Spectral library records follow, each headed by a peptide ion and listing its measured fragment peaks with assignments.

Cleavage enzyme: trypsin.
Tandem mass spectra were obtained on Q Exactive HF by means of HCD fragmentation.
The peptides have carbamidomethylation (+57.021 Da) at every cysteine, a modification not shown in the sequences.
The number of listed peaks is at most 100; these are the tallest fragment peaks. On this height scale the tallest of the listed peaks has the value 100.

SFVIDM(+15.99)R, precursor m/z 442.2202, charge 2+
120.081 (24) = Imm-F,
130.087 (3),
147.112 (5),
171.112 (3),
175.119 (5) = y1,
185.165 (4),
207.113 (100) = a2,
216.123 (3),
217.080 (3),
231.111 (3),
235.108 (42) = b2,
258.156 (21) = y2-CH4SO,
261.167 (3),
302.084 (16),
302.121 (3),
322.154 (26) = y2,
334.174 (2) = b3,
373.183 (4) = y3-CH4SO,
437.180 (16) = y3,
467.012 (3),
486.270 (17) = y4-CH4SO,
507.282 (3),
548.197 (2),
550.264 (33) = y4,
585.336 (31) = y5-CH4SO,
649.336 (29) = y5,
650.326 (4)
Probability: 99%

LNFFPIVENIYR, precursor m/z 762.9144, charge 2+
111.503 (3),
116.063 (3),
120.081 (15) = Imm-F,
136.076 (13) = Imm-Y,
157.097 (16),
175.119 (6) = y1,
183.149 (3),
185.091 (30),
185.165 (55),
201.123 (3),
211.108 (4) = b2-NH3,
213.159 (20),
228.134 (68) = b2,
267.149 (11),
302.069 (18),
302.113 (13),
330.143 (10),
330.183 (5),
348.154 (5),
375.203 (52) = b3,
391.468 (3),
404.186 (4),
409.191 (4),
462.199 (12),
477.248 (11),
494.275 (6),
502.283 (6) = y8++,
529.314 (4),
565.311 (3) = y4,
575.288 (3),
575.817 (3) = y9++,
588.331 (6),
588.829 (6),
645.845 (5),
665.332 (22),
665.671 (41),
666.006 (24),
710.361 (18),
710.871 (20),
766.903 (6),
793.417 (13) = y6,
794.433 (3),
823.925 (16),
824.426 (19),
905.453 (12),
905.966 (31),
948.975 (23),
950.465 (3),
954.463 (6),
997.507 (34),
997.716 (4),
997.756 (4),
998.004 (65),
1003.559 (100) = y8,
1150.622 (21) = y9,
1175.661 (3),
1297.684 (6) = y10
Probability: 99%

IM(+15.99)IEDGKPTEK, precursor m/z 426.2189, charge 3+
102.055 (6) = Imm-E,
115.087 (12),
120.081 (39),
129.102 (100) = y1-H2O,
130.086 (29) = y1-NH3,
130.097 (6),
136.076 (34),
140.983 (6),
143.118 (9),
145.098 (6),
147.113 (29) = y1,
158.093 (8),
169.133 (12),
175.119 (34),
180.101 (56) = y3-H2O++,
186.123 (26),
187.144 (14),
193.097 (7),
194.993 (6),
209.588 (16),
209.612 (35),
213.087 (27),
215.140 (13),
226.119 (7),
227.106 (6),
233.131 (34) = a2,
240.133 (8),
244.166 (14),
261.127 (46) = b2,
270.108 (11),
276.155 (7) = y2,
302.089 (28),
308.662 (8),
309.119 (10),
320.653 (8),
327.130 (79),
330.188 (8) = y6++,
366.909 (9),
385.253 (7),
398.202 (88) = internal DGKP,
404.886 (7) = parent-CH4SO+++,
474.254 (74) = y4,
499.296 (7),
505.298 (8),
508.765 (10) = y9++,
517.299 (9),
541.772 (7),
554.278 (8) = b5-CH4SO,
574.327 (10),
582.285 (8) = y10++,
616.314 (9),
634.342 (9),
635.343 (15),
658.307 (8),
659.366 (7) = y6,
680.325 (8),
703.373 (13),
736.395 (12),
737.388 (42),
774.396 (14) = y7,
903.435 (12) = y8
Probability: 99%

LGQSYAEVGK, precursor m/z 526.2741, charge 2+
101.071 (52) = Imm-Q,
102.056 (5) = Imm-E,
105.618 (5),
129.066 (5),
129.103 (49) = y1-H2O,
130.087 (11) = y1-NH3,
136.076 (74) = Imm-Y,
141.067 (7),
143.118 (38) = a2,
147.113 (36) = y1,
157.134 (61),
159.077 (67),
171.113 (33) = b2,
175.118 (6),
185.128 (23),
186.087 (12) = internal GQ,
186.123 (8) = y2-H2O,
187.071 (29),
188.139 (6),
197.129 (6),
199.071 (6),
204.135 (80) = y2,
215.139 (62),
225.123 (6),
235.105 (7) = internal YA,
240.098 (5),
243.135 (12),
244.166 (29),
275.171 (20),
278.114 (27),
283.139 (29),
299.171 (11) = b3,
302.062 (10),
302.104 (31),
303.205 (38) = y3,
322.141 (5) = internal SYA,
324.081 (5),
344.122 (6),
346.208 (12),
378.134 (5),
404.726 (6),
414.234 (6) = y4-H2O,
417.256 (34),
432.216 (22) = y8-H2O++,
433.170 (6),
451.179 (10) = internal SYAE,
452.210 (7),
503.282 (42) = y5,
508.281 (7),
516.787 (29),
531.337 (22),
532.259 (5),
601.791 (6),
610.305 (7),
644.379 (9),
645.388 (26),
666.344 (35) = y6,
667.332 (7),
722.411 (7),
735.342 (8),
738.348 (11),
753.379 (100) = y7,
808.448 (36),
864.410 (10) = y8-NH3,
867.382 (21),
881.436 (10) = y8,
921.436 (11) = y9-NH3,
938.453 (78) = y9
Probability: 99%

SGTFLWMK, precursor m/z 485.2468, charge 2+
117.066 (7) = a2,
120.081 (39) = Imm-F,
129.102 (13) = y1-H2O,
130.065 (99),
130.086 (11) = y1-NH3,
145.060 (9) = b2,
146.059 (9),
147.112 (39) = y1,
157.134 (23),
159.091 (11) = Imm-W,
170.060 (100),
171.066 (39),
172.072 (5),
183.055 (8),
185.129 (7),
197.128 (8),
199.181 (10),
200.103 (11),
221.128 (23),
244.166 (7),
246.108 (7) = b3,
249.124 (8),
257.116 (21),
278.152 (21) = y2,
302.082 (52),
319.140 (8),
319.643 (9),
325.640 (7),
334.142 (6),
334.645 (7),
347.172 (8),
362.205 (6) = internal TFL,
405.174 (6),
419.239 (6),
421.218 (26),
423.154 (9),
432.723 (29) = y7-H2O++,
440.196 (10),
440.692 (11),
464.233 (43) = y3,
577.318 (52) = y4,
636.271 (16),
637.271 (60),
639.286 (6),
724.381 (39) = y5,
727.427 (19),
825.436 (11) = y6,
882.455 (10) = y7
Probability: 99%

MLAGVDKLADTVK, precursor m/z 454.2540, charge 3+
104.053 (44) = Imm-M,
129.102 (27) = y1-H2O,
130.086 (13) = y1-NH3,
131.180 (2),
147.113 (25) = y1,
157.133 (4) = internal LA-CO,
168.422 (2),
172.115 (39),
183.696 (2),
185.129 (3) = internal LA,
189.912 (2),
206.348 (2),
217.137 (100) = a2,
226.119 (3),
228.133 (4) = internal AGV,
236.703 (2),
238.986 (2),
242.150 (9) = internal LAG,
244.129 (4) = internal DK,
245.132 (19) = b2,
245.844 (2),
246.180 (8) = y2,
272.125 (2) = internal GVD,
302.071 (9),
302.113 (5),
302.632 (2),
313.221 (3) = internal KLA,
316.168 (4) = b3,
343.160 (4) = internal AGVD,
347.229 (18) = y3,
445.249 (4) = y8++,
462.257 (4) = y4,
494.790 (2) = y9++,
523.299 (19) = y10++,
533.294 (19) = y5,
558.816 (57) = y11++,
572.240 (2),
584.344 (4),
585.338 (3),
615.360 (19) = y12++,
646.377 (20) = y6,
770.400 (4),
774.473 (12) = y7,
853.437 (3),
871.469 (3),
889.500 (16) = y8
Probability: 99%